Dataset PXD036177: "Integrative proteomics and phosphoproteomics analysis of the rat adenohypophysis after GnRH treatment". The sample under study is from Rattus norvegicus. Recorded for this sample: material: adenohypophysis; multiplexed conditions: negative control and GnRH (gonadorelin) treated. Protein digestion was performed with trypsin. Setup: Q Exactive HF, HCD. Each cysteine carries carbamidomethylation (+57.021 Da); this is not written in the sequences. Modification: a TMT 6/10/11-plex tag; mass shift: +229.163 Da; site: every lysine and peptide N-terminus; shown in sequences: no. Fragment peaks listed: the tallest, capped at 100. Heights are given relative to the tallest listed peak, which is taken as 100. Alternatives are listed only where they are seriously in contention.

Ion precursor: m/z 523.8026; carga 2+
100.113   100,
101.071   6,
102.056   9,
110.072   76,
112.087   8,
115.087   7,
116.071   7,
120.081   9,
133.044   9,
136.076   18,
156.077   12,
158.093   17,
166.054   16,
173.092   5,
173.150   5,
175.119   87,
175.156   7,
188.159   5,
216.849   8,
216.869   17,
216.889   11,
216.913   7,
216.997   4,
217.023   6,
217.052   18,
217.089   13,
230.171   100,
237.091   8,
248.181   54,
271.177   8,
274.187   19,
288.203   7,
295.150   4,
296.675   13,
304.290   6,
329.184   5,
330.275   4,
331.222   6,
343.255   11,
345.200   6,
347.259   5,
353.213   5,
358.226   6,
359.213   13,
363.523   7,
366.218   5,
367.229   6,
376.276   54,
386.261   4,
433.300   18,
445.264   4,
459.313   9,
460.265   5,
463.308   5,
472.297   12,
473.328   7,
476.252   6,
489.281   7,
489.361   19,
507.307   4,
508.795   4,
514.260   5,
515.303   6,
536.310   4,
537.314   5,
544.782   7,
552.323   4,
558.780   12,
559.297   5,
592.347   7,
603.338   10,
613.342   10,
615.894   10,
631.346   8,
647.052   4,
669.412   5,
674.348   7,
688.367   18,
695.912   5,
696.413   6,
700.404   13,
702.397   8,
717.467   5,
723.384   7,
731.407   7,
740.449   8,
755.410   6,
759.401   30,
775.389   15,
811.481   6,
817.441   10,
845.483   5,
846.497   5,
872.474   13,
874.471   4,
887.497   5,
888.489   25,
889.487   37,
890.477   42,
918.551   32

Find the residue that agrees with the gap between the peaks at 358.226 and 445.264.
Between the peaks lies a gap of 87.038, matching serine (S), for which the residue mass is 87.032.

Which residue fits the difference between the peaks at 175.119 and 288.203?
Peak-to-peak difference 113.084; matches leucine or isoleucine (L/I), residue mass 113.084.

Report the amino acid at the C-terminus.
Arginine, i.e. R.

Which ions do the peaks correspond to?
mz,ion
175.12,y1
288.20,y2
358.23,b2
445.26,b3
631.35,b4
688.37,b5
759.40,b6
872.47,b7
158.09,y1-NH3
271.18,y2-NH3
613.34,b4-H2O
731.41,a6
112.09,imm. R-NH3
230.17,tag ion

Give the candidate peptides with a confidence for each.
{"GASWGAIR": "95%"}

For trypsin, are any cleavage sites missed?
None present.